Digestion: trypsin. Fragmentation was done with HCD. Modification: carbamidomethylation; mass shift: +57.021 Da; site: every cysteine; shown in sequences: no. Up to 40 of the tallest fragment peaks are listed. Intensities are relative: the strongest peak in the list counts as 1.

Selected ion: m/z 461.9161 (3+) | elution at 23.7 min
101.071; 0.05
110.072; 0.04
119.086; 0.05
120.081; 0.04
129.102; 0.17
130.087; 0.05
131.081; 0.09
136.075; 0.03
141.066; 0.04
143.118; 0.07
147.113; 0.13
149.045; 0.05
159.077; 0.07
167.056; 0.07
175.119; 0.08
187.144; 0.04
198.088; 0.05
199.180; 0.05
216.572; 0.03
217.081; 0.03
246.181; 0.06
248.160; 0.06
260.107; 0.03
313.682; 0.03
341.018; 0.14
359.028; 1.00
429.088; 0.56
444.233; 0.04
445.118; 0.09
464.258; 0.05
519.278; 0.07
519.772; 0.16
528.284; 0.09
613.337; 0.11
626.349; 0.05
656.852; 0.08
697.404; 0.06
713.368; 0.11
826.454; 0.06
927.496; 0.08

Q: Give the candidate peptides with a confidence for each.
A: ASGLQTLSDAHRK 99%

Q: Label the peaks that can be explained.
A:
147.11,y1 +K
713.37,y6
826.45,y7 +L
927.50,y8 +T
464.26,y8(2+)
528.28,y9(2+) +Q
613.34,y11(2+) +GL
656.85,y12(2+) +S
159.08,b2 +AS
129.10,y1-H2O
130.09,y1-NH3
519.28,y9-H2O(2+)
519.77,y9-NH3(2+)
141.07,b2-H2O
198.09,b3-H2O
131.08,a2
101.07,Q immonium
110.07,H immonium

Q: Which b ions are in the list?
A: b2.

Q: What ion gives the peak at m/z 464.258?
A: Identity of m/z 464.258: y8(2+) - the last 8 residues (TLSDAHRK), charge 2+.

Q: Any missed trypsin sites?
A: Missed cleavage count: 1; located after R12.

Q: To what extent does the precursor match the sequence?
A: The deviation from the calculated m/z of 461.9162 is -0.1 ppm.